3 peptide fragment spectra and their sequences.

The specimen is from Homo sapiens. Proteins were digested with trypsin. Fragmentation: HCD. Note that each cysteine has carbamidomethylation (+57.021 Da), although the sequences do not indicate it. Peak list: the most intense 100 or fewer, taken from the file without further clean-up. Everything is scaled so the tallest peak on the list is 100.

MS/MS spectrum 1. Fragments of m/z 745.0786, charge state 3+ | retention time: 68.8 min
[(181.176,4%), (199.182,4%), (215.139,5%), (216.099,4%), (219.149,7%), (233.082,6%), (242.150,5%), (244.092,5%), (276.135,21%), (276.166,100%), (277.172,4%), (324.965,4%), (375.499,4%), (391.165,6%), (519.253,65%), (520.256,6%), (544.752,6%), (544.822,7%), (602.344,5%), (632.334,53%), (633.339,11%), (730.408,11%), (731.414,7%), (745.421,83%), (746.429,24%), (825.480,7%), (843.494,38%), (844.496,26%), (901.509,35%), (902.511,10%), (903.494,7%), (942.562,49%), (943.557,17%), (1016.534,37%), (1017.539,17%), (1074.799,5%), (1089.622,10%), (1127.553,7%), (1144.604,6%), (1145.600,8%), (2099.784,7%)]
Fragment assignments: 215.139 internal-TI, 216.099 internal-QD-CO, 242.150 internal-IAG, 244.092 internal-QD, 276.135 internal-FQ, 276.166 y2, 277.172 y2 13C, 519.253 y5, 520.256 y5 13C, 602.344 b6, 632.334 y6, 633.339 y6 13C, 730.408 b8, 731.414 b8 13C, 825.480 b9-H2O, 843.494 b9, 844.496 b9 13C, 901.509 y9, 902.511 y9 13C, 942.562 b10, 943.557 b10 13C, 1016.534 y10, 1017.539 y10 13C, 1089.622 b11, 1127.553 y11-NH3, 1144.604 y11, 1145.600 y11 13C
Candidates: {"KTGTTIAGLVFQDGVILGADTR": 0.90}
Molecular formula: C98H165N27O32
Calculated monoisotopic mass: 2232.2114 Da

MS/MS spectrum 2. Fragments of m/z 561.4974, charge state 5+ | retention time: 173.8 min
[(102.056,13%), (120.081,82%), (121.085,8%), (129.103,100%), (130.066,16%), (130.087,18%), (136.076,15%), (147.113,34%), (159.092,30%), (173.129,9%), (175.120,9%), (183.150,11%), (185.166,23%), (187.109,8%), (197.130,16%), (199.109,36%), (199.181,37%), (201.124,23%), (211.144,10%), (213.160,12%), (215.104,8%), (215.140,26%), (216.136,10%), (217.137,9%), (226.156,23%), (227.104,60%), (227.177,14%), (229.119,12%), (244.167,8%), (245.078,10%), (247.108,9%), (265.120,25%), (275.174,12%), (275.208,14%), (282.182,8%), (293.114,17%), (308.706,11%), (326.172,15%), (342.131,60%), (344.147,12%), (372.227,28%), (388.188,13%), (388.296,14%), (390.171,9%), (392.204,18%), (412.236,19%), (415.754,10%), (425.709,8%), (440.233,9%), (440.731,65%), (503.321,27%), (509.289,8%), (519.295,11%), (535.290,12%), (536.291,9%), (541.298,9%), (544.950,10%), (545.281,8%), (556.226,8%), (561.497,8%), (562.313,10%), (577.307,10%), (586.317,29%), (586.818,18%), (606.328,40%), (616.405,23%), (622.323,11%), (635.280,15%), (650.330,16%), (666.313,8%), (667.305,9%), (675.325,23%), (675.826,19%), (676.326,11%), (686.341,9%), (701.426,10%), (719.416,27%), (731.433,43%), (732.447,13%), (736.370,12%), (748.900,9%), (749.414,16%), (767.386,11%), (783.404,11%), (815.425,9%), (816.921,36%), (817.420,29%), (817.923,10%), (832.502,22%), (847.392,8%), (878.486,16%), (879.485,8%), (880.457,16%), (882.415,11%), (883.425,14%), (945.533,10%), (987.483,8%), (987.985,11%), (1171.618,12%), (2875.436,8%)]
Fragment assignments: 102.056 imm. E, 129.103 y1-H2O, 130.087 y1-NH3, 147.113 y1, 159.092 imm. W, 226.156 b2, 275.208 y2, 308.706 y5(2+), 326.172 internal-PEV, 342.131 internal-PED, 344.147 internal-EDV, 388.296 y3, 412.236 b3, 415.754 y7(2+), 425.709 b7(2+), 503.321 y4, 509.289 b4, 544.950 b14(3+), 545.281 b14(3+) 13C, 556.226 internal-PEDVD, 561.497 precursor(5+), 586.317 y10(2+), 586.818 y10(2+) 13C, 616.405 y5, 731.433 y6, 748.900 y13(2+), 767.386 b13(2+), 816.921 b14(2+), 817.420 b14(2+) 13C, 817.923 b14(2+) 13C2, 945.533 y8, 987.483 b17(2+), 987.985 b17(2+) 13C, 1171.618 y10
Candidates: {"PKWPPEDEISKPEVPEDVDLDLKK": 0.99}
Molecular formula: C127H199N29O42
Calculated monoisotopic mass: 2802.4327 Da

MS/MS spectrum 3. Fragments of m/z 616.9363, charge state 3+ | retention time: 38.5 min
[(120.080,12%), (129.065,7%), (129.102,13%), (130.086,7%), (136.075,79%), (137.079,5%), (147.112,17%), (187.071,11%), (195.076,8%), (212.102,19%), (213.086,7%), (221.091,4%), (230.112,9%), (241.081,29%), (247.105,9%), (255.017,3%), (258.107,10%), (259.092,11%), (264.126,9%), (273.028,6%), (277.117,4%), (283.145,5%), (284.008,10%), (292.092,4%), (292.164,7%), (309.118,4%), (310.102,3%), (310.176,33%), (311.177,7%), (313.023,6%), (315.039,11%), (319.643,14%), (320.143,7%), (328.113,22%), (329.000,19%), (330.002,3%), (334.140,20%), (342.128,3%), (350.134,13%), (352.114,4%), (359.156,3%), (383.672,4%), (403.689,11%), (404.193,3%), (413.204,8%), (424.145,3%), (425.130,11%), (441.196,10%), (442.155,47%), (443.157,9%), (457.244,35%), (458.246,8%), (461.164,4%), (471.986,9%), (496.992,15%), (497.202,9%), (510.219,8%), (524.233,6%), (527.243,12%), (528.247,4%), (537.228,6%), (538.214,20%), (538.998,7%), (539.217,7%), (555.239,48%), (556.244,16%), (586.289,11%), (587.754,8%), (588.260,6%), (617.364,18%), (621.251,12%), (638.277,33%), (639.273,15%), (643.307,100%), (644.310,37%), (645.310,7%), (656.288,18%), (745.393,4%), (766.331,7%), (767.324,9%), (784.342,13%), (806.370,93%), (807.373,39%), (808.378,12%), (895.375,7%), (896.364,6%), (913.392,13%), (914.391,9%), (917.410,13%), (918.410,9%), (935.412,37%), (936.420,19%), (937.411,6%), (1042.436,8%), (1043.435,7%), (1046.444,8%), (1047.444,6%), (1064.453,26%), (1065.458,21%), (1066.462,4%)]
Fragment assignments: 120.080 imm. F, 129.102 y1-H2O, 130.086 y1-NH3, 136.075 imm. Y, 137.079 imm. Y 13C, 147.112 y1, 187.071 internal-GE, 195.076 b2-NH3, 212.102 b2, 213.086 internal-PD, 221.091 internal-YG, 230.112 internal-TQ, 241.081 internal-EE-H2O, 258.107 internal-QE, 259.092 internal-EE, 277.117 internal-EF, 292.164 y2-H2O, 309.118 b3-H2O, 310.102 b3-NH3, 310.176 y2, 311.177 y2 13C, 328.113 internal-PDD, 334.140 internal-GEF, 350.134 internal-EYG, 359.156 internal-TQE, 403.689 y6(2+), 404.193 y6(2+) 13C, 424.145 b4-H2O, 425.130 b4-NH3, 441.196 internal-PDDI, 442.155 b4, 443.157 b4 13C, 457.244 y3, 458.246 y3 13C, 497.202 internal-YGEF, 527.243 a5, 528.247 a5 13C, 537.228 b5-H2O, 538.214 b5-NH3, 539.217 b5-NH3 13C, 555.239 b5, 556.244 b5 13C, 586.289 y4, 587.754 y9-H2O(2+), 588.260 y9-H2O(2+) 13C, 638.277 b6-H2O, 643.307 y5, 644.310 y5 13C, 645.310 y5 13C2, 656.288 b6, 766.331 b7-H2O, 767.324 b7-NH3, 784.342 b7, 806.370 y6, 807.373 y6 13C, 808.378 y6 13C2, 895.375 b8-H2O, 896.364 b8-NH3, 913.392 b8, 914.391 b8 13C, 917.410 y7-H2O, 918.410 y7-H2O 13C, 935.412 y7, 936.420 y7 13C, 1042.436 b9, 1043.435 b9 13C, 1046.444 y8-H2O, 1047.444 y8-H2O 13C, 1064.453 y8, 1065.458 y8 13C, 1066.462 y8 13C2
Candidates: {"NPDDITQEEYGEFYK as its M+1 isotope": 0.90}
Molecular formula: C82H114N18O31
Calculated monoisotopic mass: 1846.7897 Da